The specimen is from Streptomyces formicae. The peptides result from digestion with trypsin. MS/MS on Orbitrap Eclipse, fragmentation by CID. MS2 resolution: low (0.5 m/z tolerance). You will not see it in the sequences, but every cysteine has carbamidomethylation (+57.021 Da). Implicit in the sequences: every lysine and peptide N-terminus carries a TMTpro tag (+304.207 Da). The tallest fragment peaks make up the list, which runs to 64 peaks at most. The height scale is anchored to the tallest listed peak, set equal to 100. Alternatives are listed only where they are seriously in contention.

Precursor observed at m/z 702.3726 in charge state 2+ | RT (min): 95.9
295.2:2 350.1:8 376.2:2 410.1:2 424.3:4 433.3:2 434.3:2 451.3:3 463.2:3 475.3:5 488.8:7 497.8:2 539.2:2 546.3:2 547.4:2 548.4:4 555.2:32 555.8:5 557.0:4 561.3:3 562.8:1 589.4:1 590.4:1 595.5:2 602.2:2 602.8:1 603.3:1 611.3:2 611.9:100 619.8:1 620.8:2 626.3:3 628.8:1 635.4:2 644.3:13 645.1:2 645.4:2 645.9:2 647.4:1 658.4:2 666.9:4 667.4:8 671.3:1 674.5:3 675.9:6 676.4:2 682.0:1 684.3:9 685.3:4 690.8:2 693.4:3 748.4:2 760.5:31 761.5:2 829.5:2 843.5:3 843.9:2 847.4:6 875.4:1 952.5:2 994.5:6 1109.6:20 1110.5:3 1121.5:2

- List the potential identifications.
  AVDGISFDLY - almost certain, 99%

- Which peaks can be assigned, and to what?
  760.5 = b5 | 1109.6 = b8 | 644.3 = y5 | 994.5 = b7 | 847.4 = b6 | 475.3 = b2 | 693.4 = precursor-H2O++ | 626.3 = y5-H2O | 1110.5 = b8 13C | 539.2 = y4-H2O | 410.1 = y3 | 829.5 = b6-H2O | 645.1 = y5 13C | 295.2 = y2 | 761.5 = b5 13C